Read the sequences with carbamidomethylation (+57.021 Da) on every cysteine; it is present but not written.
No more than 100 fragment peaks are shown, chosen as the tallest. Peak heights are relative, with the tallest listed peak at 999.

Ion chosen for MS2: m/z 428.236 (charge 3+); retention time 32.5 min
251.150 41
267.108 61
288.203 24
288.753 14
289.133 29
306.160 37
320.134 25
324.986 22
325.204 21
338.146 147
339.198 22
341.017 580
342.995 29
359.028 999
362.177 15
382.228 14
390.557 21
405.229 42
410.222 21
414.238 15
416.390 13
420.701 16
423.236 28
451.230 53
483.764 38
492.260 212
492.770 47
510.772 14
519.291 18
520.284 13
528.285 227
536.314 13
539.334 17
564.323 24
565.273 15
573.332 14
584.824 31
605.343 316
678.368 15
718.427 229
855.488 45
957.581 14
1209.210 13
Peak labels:
m/z 306.16: y2 +MR
m/z 405.23: y3 +V
m/z 492.26: y4 +S
m/z 605.34: y5 +L
m/z 718.43: y6 +I
m/z 855.49: y7 +H
m/z 492.77: y8²⁺ +E
m/z 528.29: y9²⁺ +A
m/z 584.82: y10²⁺ +L
m/z 565.27: b6
m/z 678.37: b7 +I
m/z 289.13: y2-NH3
m/z 483.76: y8-H2O²⁺
m/z 320.13: internal AEH-H2O
m/z 338.15: internal AEH
m/z 451.23: internal LAEH
Sequence: GGLAEHILSVMR
Probability: 70%
Competing matches: GGLAEHLLSVMR (30%)
I/L variants: identical fragment masses.
Observed mass: 1281.686 Da

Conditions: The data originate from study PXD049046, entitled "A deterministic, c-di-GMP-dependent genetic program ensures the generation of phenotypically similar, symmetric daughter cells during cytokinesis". organism=Myxococcus xanthus. Sample details: material: cells; treatment: biotin 100 µM and cephalexin 35 µg/ml; time: 4 h; medium: 1% CTT liquid medium; extract: streptavidin enrichment of biotinylated proteins, on-bead tryptic digest. Proteolysis was carried out with trypsin. Acquired on Orbitrap Exploris 480 with HCD.